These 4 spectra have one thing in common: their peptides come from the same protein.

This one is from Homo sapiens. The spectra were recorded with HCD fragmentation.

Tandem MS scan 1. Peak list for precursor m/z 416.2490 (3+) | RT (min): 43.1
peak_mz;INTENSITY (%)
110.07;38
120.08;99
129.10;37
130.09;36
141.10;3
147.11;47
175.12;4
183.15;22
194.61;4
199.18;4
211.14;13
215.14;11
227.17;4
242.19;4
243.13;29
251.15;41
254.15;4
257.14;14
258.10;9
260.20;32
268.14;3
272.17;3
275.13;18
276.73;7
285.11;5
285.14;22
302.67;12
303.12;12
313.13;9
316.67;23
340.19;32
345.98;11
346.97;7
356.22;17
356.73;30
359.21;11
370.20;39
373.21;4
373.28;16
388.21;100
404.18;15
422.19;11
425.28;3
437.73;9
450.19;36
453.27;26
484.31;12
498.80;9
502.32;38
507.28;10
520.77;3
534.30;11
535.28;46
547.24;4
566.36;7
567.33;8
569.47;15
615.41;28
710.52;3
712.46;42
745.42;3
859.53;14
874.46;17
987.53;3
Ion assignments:
- b3, 388.21
- imm F, 120.08
- y1, 147.11
- b4, 535.28
- y6, 712.46
- b2, 251.15
- b3-H2O, 370.20
- y4, 502.32
- imm H, 110.07
- y1-H2O, 129.10
- y1-NH3, 130.09
- y2, 260.20
- internal PLE, 340.19
- y6²⁺, 356.73
- internal LE, 243.13
- y5, 615.41
- internal PLEL, 453.27
- b5²⁺, 316.67
- internal PL-CO, 183.15
- internal HF, 285.14
- internal HH, 275.13
- internal LEL, 356.22
- b7, 874.46
- y3, 373.28
- y7, 859.53
- internal HF-CO, 257.14
- internal PL, 211.14
- y4-H2O, 484.31
- internal LE-CO, 215.14
- internal HHF, 422.19
- a4, 507.28
- b7²⁺, 437.73
- y8²⁺, 498.80
- y9²⁺, 567.33
- internal PLELL, 566.36
- b3²⁺, 194.61
- internal LL, 227.17
- y2-H2O, 242.19
- b6²⁺, 373.21
- internal LL-CO, 199.18
- b6, 745.42
- b4²⁺, 268.14
Best match: LHHFPLELLK, high

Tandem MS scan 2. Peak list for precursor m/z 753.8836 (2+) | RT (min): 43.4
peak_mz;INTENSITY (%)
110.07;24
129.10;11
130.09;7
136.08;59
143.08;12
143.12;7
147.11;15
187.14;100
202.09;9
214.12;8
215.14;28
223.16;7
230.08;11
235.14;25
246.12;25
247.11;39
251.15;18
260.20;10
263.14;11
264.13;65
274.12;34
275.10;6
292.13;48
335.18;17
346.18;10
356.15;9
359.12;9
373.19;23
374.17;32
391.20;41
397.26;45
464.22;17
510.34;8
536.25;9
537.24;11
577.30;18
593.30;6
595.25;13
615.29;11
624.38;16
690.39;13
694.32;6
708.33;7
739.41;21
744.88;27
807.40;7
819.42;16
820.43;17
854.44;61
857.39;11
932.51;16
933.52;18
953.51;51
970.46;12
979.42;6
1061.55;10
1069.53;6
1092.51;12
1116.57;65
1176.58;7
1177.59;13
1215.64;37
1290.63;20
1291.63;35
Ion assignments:
- a2, 264.13
- y9, 1116.57
- y7, 854.44
- imm Y, 136.08
- y8, 953.51
- b2, 292.13
- y3, 397.26
- b3, 391.20
- y10, 1215.64
- b2-H2O, 274.12
- b3-NH3, 374.17
- p-H2O²⁺, 744.88
- internal YV-CO, 235.14
- imm H, 110.07
- b3-H2O, 373.19
- y6, 739.41
- internal IH, 251.15
- y5, 624.38
- y1, 147.11
- b9-H2O, 1092.51
- y1-H2O, 129.10
- internal N(deam)N, 230.08
- internal YV, 263.14
- b4-NH3, 537.24
- b10-H2O²⁺, 615.29
- y2, 260.20
- b4-H2O, 536.25
- y4, 510.34
- internal IH-CO, 223.16
- y1-NH3, 130.09
- b8-H2O, 979.42
- b2-NH3, 275.10
Best match: QYVYVDN(deam)NIHLK, fairly high

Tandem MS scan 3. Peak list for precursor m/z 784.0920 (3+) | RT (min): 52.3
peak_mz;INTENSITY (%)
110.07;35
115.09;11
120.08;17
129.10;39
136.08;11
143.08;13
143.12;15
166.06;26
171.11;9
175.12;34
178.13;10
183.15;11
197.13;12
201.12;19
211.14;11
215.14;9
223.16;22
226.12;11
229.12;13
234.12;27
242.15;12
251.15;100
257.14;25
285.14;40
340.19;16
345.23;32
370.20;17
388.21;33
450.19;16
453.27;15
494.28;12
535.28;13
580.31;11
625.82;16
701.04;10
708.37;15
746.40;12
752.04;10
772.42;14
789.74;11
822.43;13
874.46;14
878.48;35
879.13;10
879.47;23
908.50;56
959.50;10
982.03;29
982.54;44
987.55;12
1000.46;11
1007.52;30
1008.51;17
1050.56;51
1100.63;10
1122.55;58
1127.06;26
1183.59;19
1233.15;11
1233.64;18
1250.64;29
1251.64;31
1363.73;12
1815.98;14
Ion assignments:
- b2, 251.15
- y9, 1122.55
- y15²⁺, 908.50
- y17²⁺, 1050.56
- y16²⁺ 13C, 982.54
- internal HF, 285.14
- imm H, 110.07
- y7, 878.48
- y1, 175.12
- b3, 388.21
- y10 13C, 1251.64
- y8, 1007.52
- y16²⁺, 982.03
- y10, 1250.64
- internal HF-CO, 257.14
- a2, 223.16
- b3-H2O, 370.20
- imm F, 120.08
- internal PLE, 340.19
- y10²⁺, 625.82
- internal PLEL, 453.27
- y5, 708.37
- internal GL-CO, 143.12
- b7, 874.46
- y15, 1815.98
- b4, 535.28
- b8²⁺, 494.28
- b8, 987.55
- y11, 1363.73
- internal LQ, 242.15
- imm Y, 136.08
- y4, 580.31
- internal PL-CO, 183.15
- internal PL, 211.14
- b9, 1100.63
- internal GL, 171.11
Best match: LHHFPLELLKDEGLQYLER, high

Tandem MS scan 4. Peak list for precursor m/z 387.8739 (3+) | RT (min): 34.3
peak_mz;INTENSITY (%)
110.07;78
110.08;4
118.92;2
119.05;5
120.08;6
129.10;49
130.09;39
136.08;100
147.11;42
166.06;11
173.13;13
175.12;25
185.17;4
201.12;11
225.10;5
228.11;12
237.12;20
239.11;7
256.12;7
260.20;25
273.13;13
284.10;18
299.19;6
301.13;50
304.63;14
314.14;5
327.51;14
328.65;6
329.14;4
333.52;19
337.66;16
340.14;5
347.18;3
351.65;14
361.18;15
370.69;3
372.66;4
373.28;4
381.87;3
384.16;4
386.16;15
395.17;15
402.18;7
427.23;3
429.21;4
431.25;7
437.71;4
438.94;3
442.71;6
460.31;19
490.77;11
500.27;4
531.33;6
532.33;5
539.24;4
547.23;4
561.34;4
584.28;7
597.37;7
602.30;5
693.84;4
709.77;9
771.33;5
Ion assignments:
- imm Y, 136.08
- imm H, 110.07
- b2, 301.13
- y1-H2O, 129.10
- y1, 147.11
- y1-NH3, 130.09
- y2, 260.20
- y8³⁺, 333.52
- y4, 460.31
- b6²⁺, 395.17
- b6-H2O²⁺, 386.16
- b5²⁺, 351.65
- a2, 273.13
- internal SL-CO, 173.13
- internal SL, 201.12
- y8-H2O²⁺, 490.77
- y7²⁺, 431.25
- internal HT, 239.11
- b3, 402.18
- y5, 597.37
- y5²⁺, 299.19
- b7-H2O²⁺, 442.71
- b6-H2O, 771.33
- internal HS, 225.10
- b3-H2O, 384.16
- y3, 373.28
- internal HTYH, 539.24
- b4-H2O, 547.23
- p-H2O³⁺, 381.87
Best match: YHTYHSLLK, high

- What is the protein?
  Leucine-rich repeat-containing protein 28 (LRRC28, Q86X40).

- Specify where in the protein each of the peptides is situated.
  LHHFPLELLK (27-36), LHHFPLELLKDEGLQYLER (27-45), QYVYVDNNIHLK (206-217), YHTYHSLLK (282-290).

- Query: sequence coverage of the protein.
  11% (40 of 367 residues).